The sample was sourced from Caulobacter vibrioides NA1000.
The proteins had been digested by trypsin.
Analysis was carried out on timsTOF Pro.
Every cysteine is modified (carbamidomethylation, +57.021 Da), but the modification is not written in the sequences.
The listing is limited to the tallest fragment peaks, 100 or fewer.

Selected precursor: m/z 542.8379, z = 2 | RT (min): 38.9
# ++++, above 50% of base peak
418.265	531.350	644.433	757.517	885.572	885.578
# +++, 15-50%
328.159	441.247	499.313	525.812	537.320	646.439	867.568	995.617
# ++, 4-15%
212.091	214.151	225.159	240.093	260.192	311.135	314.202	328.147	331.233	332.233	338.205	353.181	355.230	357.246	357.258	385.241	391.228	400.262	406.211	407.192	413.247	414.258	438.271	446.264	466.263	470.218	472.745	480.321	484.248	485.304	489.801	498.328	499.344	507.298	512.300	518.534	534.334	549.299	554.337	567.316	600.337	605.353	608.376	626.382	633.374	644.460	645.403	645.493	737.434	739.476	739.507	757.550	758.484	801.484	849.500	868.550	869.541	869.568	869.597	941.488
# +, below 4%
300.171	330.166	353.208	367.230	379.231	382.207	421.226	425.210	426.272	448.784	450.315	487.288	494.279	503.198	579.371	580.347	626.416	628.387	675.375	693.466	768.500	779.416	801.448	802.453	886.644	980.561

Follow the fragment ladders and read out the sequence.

The precursor ion at m/z 542.8379 carries charge 2+, so its neutral mass is 1083.661 Da.

y ions, from the C-terminus, starting at water plus a proton (19.018):
y2 260.192: +241.174 = a gap that fits K + L/I (order open)
y3 331.233: +71.041 = A
y4 418.265: +87.032 = S
y5 531.350: +113.085 = L/I
y6 644.433: +113.083 = L/I
y7 757.517: +113.084 = L/I
y8 885.578: +128.061 = Q
From the last y ion to the intact peptide (MH+): 199.09 = a gap that fits A + Q (order open)

b ladder from the N-terminus, baseline proton = 1.007:
b ion 328.159: +327.152 = residues left unassigned
b ion 441.247: +113.088 = L/I
b ion 554.337: +113.090 = L/I

Combined: <gap 199.09>QLLLSA<gap 241.174>. These steps give only the mass of each gap. L = Leu or Ile.

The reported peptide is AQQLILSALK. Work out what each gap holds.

199.09 = AQ (calculated 199.096)
241.174 = LK (calculated 241.179)
Total: 1083.665 Da calculated, 1083.661 Da from the precursor.

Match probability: 0.99
Peaks accounted for: {"260.192": "y2", "331.233": "y3", "418.265": "y4", "531.350": "y5", "644.433": "y6", "757.517": "y7", "885.578": "y8", "328.159": "b3", "441.247": "b4", "554.337": "b5", "314.202": "y3-NH3", "626.416": "y6-H2O", "739.507": "y7-H2O", "867.568": "y8-H2O", "868.550": "y8-NH3", "995.617": "y9-H2O", "311.135": "b3-NH3", "300.171": "a3", "413.247": "a4", "534.334": "p-NH3 2+", "385.241": "internal-ILSA"}